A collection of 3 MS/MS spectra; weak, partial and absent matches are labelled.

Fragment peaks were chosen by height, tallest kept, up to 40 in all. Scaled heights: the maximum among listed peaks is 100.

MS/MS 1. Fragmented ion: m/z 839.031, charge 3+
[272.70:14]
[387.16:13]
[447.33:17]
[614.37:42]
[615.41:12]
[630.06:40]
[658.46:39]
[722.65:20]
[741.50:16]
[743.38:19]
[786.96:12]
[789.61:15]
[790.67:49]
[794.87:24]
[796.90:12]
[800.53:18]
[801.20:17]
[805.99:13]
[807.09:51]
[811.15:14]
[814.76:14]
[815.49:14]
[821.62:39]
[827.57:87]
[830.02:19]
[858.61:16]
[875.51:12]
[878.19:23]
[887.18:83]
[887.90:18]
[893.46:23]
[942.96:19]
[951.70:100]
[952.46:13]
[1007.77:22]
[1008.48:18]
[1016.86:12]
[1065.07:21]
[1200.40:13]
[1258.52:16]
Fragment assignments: b16++ (630.06), b17++ (658.46), b8 (743.38), b9 (800.53), y20++ (801.20), y21++ (830.02), y22++ (858.61), y23++ (887.18)
Possible peptides: {"LSS[Phospho]GFGGGGGGSGSGGGSGGGGLGSSSHPLS": "outside chance", "LS[Phospho]SGFGGGGGGSGSGGGSGGGGLGSSSHPLS": "outside chance", "DT[Phospho]VC[Carbamidomethyl]REC[Carbamidomethyl]EKGTFTASQNYLR": "outside chance"}

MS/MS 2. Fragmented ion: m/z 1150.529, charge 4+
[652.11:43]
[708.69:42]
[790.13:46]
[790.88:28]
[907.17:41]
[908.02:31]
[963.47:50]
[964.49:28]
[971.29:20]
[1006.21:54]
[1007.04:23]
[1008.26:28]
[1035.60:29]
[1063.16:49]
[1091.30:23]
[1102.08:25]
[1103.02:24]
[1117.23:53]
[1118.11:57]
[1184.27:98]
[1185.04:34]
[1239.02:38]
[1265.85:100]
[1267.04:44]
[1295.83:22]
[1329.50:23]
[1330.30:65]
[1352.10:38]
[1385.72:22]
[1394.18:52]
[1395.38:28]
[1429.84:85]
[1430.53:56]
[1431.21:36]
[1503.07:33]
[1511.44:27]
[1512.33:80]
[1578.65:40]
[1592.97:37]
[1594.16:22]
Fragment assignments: no ion series assigned
Possible peptides: unassigned

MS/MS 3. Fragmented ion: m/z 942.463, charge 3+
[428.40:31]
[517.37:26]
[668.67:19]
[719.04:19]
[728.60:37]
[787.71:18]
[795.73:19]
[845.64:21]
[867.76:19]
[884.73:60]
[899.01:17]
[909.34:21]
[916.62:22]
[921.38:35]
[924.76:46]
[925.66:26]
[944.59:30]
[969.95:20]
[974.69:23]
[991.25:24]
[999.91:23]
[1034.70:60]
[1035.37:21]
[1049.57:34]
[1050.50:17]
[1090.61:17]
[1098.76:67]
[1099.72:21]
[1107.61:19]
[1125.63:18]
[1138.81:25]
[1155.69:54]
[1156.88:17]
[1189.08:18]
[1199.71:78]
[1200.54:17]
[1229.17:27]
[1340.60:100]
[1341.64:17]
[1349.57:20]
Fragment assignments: y4 (428.40), b4 (517.37), y7 (728.60), y16++ (795.73), b7 (845.64), y9 (884.73), b8-H2O (974.69), y19++ or b18-H2O++ (991.25), y10 or b18++ (999.91), y20++ (1034.70), b19++ (1049.57), y21++ (1098.76), b9 (1107.61), b22++ (1199.71), b25++ (1340.60)
Possible peptides: {"[Formyl]-IVEFLQSFDEITAM[Oxidation]TGDGVNDAPALK": "outside chance"}

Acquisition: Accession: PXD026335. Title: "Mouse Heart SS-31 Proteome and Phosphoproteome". Sample species: Mus musculus. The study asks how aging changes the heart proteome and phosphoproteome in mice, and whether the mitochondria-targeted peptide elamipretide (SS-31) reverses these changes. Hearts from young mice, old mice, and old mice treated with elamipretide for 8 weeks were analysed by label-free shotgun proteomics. The peptides come from proteins digested with trypsin. MS2 fragmentation method: CID. Low-resolution MS/MS; allow 0.5 m/z on fragment masses.